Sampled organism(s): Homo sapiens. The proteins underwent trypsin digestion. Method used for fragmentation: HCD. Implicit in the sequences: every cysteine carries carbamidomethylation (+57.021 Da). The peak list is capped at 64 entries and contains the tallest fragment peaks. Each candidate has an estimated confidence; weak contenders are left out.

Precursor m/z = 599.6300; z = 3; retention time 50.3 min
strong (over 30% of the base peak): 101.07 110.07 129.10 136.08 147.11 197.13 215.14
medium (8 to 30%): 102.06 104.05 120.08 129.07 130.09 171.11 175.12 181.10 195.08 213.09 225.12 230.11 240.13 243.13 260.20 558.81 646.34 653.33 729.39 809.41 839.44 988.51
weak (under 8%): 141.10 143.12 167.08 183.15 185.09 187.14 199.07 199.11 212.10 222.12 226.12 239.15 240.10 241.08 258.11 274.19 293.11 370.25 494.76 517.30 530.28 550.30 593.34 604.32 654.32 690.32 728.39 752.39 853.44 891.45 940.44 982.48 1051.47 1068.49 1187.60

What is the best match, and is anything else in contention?
1. EIETQKQMYEEQIK | 0.99

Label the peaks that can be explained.
y1 +K (147.11); y2 +I (260.20); y4 +EQ (517.30); y5 +E (646.34); y6 +Y (809.41); y7 +M (940.44); y8 +Q (1068.49); b2 +EI (243.13); b6 (729.39); y1-18 (129.10); y1-17 (130.09); y3-18 (370.25); y8-17 (1051.47); y10-17(2+) (654.32); b2-18 (225.12); a1 (102.06); a2 (215.14); imm. Q (101.07); imm. M (104.05); imm. Y (136.08)

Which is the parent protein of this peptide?
Rho GTPase-activating protein 25 (ARHGAP25, P42331), residues 563 to 576.

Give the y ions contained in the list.
y1, y2, y4, y5, y6, y7 and y8.

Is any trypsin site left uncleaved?
Missed after K6; count 1.

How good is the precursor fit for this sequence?
Compared with the calculated m/z (599.6293), the error amounts to +1.1 ppm.